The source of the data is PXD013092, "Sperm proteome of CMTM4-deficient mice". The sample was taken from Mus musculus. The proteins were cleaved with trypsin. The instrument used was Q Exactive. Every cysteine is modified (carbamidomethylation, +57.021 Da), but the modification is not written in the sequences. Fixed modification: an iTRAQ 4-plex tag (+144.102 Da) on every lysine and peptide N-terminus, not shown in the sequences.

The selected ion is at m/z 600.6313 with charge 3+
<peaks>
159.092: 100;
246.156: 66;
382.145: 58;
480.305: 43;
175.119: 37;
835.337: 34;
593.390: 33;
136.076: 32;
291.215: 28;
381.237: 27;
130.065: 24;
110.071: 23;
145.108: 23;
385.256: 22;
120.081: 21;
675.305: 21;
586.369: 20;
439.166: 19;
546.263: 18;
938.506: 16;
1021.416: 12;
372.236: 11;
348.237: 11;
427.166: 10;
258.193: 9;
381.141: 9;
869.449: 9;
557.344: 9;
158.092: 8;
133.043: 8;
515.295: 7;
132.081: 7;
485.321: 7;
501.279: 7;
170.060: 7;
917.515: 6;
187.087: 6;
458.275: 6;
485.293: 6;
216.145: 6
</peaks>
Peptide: VHVLWWCENADAR [99%]
Molecular formula: C78[13C]3H118N23[15N]O21S
Calculated monoisotopic mass: 1798.8695 Da
Share of listed intensity explained: 55%
Protein: Nipsnap homolog 3A (Nipsnap3a, B1AWZ3)
Location: 194-206
Species: Mus musculus
Precursor neutral mass: 1798.872 Da
Residues the ladder does not order: V1-H2, N9-D11
Fragment assignments:
<peaks>
159.092: 100 [immonium W];
246.156: 66 [y2];
382.145: 58 [none];
480.305: 43 [b3];
175.119: 37 [y1];
835.337: 34 [y7];
593.390: 33 [b4];
136.076: 32 [none];
291.215: 28 [none];
381.237: 27 [b2];
130.065: 24 [none];
110.071: 23 [immonium H];
145.108: 23 [tag ion];
385.256: 22 [none];
120.081: 21 [none];
675.305: 21 [y6];
586.369: 20 [none];
439.166: 19 [none];
546.263: 18 [y5];
938.506: 16 [none];
1021.416: 12 [y8];
372.236: 11 [none];
348.237: 11 [none];
427.166: 10 [none];
258.193: 9 [none];
381.141: 9 [none];
869.449: 9 [none];
557.344: 9 [none];
158.092: 8 [y1-17];
133.043: 8 [immonium C(cam)];
515.295: 7 [none];
132.081: 7 [none];
485.321: 7 [none];
501.279: 7 [none];
170.060: 7 [none];
917.515: 6 [none];
187.087: 6 [none];
458.275: 6 [none];
485.293: 6 [none];
216.145: 6 [none]
</peaks>